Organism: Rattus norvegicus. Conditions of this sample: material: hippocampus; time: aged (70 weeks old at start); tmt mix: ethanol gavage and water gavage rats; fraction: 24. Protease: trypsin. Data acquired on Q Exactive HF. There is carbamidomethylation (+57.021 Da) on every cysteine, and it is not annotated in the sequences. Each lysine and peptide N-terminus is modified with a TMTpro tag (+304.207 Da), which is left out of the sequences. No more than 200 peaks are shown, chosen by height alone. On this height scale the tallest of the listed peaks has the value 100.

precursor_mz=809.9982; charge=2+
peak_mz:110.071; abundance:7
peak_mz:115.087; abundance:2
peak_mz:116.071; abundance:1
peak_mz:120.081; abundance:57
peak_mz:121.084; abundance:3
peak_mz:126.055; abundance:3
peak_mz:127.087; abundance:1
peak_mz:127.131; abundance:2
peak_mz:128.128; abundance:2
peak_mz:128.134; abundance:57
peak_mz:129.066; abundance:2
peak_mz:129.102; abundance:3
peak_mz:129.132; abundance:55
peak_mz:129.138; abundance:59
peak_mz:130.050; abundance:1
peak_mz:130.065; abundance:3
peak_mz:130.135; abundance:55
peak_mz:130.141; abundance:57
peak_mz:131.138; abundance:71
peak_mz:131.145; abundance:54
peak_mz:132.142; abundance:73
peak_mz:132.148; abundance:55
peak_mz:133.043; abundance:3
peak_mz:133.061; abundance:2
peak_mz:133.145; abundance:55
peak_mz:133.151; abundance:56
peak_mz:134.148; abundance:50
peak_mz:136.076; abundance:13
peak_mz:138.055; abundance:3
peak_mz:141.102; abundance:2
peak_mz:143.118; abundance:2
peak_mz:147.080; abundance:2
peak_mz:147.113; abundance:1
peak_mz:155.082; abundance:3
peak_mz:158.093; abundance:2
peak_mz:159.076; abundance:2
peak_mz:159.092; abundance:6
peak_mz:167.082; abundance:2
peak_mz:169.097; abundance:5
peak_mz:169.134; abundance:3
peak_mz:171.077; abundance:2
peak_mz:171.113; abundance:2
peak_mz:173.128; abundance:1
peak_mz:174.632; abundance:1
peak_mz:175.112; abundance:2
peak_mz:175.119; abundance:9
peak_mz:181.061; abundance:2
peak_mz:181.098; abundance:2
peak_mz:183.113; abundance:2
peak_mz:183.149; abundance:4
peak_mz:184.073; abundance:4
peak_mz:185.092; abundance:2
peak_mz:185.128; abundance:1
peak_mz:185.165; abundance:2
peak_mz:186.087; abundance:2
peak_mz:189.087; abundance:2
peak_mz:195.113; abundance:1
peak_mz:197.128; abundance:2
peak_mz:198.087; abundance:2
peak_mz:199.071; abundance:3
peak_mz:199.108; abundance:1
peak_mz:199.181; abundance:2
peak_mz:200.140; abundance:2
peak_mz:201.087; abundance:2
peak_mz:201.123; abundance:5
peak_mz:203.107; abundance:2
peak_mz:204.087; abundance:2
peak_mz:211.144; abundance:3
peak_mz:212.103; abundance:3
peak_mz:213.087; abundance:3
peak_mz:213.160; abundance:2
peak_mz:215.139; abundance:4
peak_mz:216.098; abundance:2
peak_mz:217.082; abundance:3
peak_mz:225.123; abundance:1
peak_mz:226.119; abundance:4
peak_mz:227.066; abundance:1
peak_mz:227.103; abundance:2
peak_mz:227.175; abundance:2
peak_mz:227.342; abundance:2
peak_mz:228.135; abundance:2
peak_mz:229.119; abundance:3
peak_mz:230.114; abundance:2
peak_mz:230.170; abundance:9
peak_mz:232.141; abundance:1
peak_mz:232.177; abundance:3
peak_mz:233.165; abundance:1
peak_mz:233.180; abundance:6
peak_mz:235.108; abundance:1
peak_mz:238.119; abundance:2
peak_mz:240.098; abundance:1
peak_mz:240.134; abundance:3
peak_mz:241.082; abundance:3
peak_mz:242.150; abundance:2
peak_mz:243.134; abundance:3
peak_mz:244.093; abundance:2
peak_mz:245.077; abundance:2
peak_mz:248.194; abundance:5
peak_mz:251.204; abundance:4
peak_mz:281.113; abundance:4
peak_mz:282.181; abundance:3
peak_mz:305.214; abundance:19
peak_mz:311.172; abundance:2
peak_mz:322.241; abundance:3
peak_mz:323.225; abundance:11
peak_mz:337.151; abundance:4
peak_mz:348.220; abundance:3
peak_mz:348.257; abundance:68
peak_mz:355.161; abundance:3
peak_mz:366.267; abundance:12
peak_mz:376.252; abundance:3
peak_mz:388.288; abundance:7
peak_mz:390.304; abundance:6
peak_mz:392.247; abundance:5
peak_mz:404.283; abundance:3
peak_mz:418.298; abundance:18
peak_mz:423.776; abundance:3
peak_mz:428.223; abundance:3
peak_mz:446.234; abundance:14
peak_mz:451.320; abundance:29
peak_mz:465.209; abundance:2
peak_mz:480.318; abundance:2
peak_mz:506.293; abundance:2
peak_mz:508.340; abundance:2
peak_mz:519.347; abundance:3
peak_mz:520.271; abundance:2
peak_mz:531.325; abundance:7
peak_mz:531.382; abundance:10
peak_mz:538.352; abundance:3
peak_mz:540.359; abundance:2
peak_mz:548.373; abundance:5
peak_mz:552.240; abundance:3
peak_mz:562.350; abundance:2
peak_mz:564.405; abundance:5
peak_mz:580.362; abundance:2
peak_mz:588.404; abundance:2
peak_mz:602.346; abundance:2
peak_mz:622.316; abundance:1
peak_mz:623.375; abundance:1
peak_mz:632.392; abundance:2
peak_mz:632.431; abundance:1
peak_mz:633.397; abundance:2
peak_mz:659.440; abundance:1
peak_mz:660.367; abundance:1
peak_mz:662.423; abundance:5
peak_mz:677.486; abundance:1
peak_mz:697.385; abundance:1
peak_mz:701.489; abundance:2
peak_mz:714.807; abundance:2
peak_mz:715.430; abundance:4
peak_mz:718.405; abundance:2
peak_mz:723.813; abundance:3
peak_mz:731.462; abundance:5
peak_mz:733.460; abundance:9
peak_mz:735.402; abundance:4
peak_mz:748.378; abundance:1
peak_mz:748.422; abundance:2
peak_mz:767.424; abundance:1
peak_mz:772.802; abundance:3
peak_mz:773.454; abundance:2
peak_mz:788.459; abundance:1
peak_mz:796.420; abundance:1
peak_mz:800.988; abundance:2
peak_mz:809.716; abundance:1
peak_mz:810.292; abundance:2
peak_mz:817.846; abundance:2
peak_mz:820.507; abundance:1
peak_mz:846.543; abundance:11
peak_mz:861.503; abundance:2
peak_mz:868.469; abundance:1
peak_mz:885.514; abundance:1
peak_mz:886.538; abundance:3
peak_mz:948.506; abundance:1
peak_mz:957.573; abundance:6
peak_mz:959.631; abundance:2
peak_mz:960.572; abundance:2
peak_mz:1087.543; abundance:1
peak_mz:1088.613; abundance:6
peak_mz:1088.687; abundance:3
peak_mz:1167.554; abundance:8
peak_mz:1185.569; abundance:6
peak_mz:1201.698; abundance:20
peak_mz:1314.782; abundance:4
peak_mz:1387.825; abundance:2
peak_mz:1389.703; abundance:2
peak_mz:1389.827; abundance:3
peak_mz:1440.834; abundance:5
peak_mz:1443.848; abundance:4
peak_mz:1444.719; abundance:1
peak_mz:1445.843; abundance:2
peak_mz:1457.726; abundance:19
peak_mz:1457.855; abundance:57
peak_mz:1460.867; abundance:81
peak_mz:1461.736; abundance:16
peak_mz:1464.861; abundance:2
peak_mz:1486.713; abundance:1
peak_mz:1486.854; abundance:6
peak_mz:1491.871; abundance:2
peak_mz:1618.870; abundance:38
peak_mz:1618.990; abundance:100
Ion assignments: 175.119 y1 +R | 232.141 y2 +G | 531.325 y5 +VLS | 660.367 y6 +E | 773.454 y7 +L | 886.538 y8 +L | 957.573 y9 +A | 1088.613 y10 +M | 1201.698 y11 +L | 418.298 b1 +I | 531.382 b2 +L | 662.423 b3 +M | 733.460 b4 +A | 846.543 b5 +L | 959.631 b6 +L | 158.093 y1-NH3 | 390.304 a1 | 800.988 precursor-H2O^2+ | 1618.990 precursor | 305.214 tag ion | 127.131 reporter | 128.128 reporter | 128.134 reporter | 129.132 reporter | 129.138 reporter | 130.135 reporter | 130.141 reporter | 131.138 reporter | 131.145 reporter | 132.142 reporter | 132.148 reporter | 133.145 reporter | 133.151 reporter | 134.148 reporter
Leading candidate: ILMALLEVLSGR (probable, 90%)
Modifications: only the fixed ones
Elemental formula: C67[13C]7H132N16[15N]2O19S
Theoretical neutral mass: 1617.9812 Da
Precursor error: +0.4 ppm
Intensity explained: 54%
Order not shown by the fragments: V8-S10